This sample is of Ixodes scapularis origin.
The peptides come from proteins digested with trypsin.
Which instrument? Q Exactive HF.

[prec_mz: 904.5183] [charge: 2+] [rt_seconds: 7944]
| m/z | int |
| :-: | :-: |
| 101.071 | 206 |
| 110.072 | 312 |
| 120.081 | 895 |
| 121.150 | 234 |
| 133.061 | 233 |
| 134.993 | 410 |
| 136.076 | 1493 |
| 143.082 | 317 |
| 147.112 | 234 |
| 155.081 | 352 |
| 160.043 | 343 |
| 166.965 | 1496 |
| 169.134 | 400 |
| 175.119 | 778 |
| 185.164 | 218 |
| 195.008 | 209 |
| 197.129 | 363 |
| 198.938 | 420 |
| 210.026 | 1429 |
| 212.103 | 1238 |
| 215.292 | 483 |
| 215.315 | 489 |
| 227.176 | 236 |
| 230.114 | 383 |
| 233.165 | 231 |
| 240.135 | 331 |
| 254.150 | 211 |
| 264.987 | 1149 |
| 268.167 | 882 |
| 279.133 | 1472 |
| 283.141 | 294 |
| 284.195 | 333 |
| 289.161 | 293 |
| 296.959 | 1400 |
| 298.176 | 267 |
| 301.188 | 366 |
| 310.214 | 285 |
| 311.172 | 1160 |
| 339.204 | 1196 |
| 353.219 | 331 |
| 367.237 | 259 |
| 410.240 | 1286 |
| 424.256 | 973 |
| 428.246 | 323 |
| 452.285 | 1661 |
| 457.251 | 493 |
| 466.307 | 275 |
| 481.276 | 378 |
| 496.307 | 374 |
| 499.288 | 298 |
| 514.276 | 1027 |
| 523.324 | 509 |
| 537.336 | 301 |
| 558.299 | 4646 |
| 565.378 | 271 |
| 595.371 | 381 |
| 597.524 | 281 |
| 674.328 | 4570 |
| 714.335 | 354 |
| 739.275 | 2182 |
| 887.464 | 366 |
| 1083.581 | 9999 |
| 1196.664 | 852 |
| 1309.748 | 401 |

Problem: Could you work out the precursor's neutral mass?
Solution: 1807.022 Da, the result of (m/z minus 1.00728) times 2.

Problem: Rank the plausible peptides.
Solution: AASVVALLPVTLDTPANR
ID confidence: 99%

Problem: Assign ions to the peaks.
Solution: 175.119 [y_1], 289.161 [y_2], 457.251 [y_4], 558.299 [y_5], 887.464 [y_8], 1083.581 [y_10], 1196.664 [y_11], 1309.748 [y_12], 143.082 [b_2], 230.114 [b_3], 428.246 [b_5], 499.288 [b_6], 212.103 [b_3-H2O], 311.172 [b_4-H2O], 410.240 [b_5-H2O], 481.276 [b_6-H2O], 169.134 [PV-CO internal], 197.129 [PV internal], 227.176 [LL internal], 283.141 [PAN internal], 284.195 [VAL internal], 298.176 [PVT internal], 310.214 [LPV internal]

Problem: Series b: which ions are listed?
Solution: b2, b3, b5 and b6.

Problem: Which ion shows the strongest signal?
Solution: Peak m/z 1083.581 -> y_10: the last 10 residues (PVTLDTPANR), charge 1+.

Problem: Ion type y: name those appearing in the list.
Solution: y1, y2, y4, y5, y8, y10, y11 and y12.

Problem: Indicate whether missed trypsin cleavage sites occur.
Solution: No missed sites.